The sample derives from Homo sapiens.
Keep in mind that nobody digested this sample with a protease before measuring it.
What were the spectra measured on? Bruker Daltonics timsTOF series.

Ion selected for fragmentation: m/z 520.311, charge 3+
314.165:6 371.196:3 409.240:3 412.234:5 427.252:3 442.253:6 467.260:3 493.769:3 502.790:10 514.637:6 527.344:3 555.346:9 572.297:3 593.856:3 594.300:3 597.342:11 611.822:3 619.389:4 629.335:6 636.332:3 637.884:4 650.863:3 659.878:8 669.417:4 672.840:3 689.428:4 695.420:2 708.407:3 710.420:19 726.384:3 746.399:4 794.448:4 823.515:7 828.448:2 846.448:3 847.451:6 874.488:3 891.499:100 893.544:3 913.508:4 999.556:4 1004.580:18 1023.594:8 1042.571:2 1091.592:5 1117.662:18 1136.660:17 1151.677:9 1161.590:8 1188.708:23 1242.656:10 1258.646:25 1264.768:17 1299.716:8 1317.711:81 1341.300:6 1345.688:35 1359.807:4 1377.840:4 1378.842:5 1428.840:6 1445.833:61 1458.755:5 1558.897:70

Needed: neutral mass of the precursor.
1557.911 Da, which is the difference m/z − 1.00728 multiplied by 3.

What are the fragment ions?
* 794.448 = y6
* 891.499 = y7
* 1004.580 = y8
* 502.790 = y8++
* 1117.662 = y9
* 1188.708 = y10
* 1317.711 = y11
* 1445.833 = y12
* 442.253 = b4
* 555.346 = b5
* 1136.660 = b10
* 1264.768 = b11
* 1377.840 = b12
* 689.428 = b12++
* 874.488 = y7-NH3
* 1299.716 = y11-H2O
* 650.863 = y11-NH3++
* 1428.840 = y12-NH3
* 1359.807 = b12-H2O
* 527.344 = a5
* 514.637 = parent-NH3+++
* 1558.897 = parent
* 314.165 = internal EAI
* 427.252 = internal EAIL
* 597.342 = internal PSRQK
* 710.420 = internal PSRQKI
* 1378.842 = b12 iso1

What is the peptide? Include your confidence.
IKEAILPSRQKIY - firm

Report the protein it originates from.
Protein TEX261 (TEX261, Q6UWH6), residues 184 to 196.

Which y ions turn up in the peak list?
y6, y7, y8, y9, y10, y11 and y12.

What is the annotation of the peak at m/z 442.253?
At m/z 442.253 the ion is b4, which denotes the first 4 residues (IKEA), charge 1+.